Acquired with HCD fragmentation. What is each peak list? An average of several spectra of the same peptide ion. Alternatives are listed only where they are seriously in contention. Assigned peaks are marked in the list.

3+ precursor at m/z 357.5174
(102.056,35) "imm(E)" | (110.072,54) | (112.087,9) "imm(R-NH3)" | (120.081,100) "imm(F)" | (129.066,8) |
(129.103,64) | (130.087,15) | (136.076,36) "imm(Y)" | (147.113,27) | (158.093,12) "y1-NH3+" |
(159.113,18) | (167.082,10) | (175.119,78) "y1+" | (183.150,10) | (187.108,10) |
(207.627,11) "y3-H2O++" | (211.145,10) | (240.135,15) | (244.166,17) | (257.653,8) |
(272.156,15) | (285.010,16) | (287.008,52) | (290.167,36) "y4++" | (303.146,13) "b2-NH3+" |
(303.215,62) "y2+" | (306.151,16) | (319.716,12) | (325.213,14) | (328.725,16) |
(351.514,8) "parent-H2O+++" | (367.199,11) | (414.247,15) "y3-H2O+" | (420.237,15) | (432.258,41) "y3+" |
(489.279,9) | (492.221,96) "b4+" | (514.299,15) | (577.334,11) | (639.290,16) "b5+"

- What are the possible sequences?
  1) YRGDFEKR (secure, 99%)

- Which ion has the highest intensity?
  At m/z 120.081: imm(F), corresponding to the immonium ion of phenylalanine.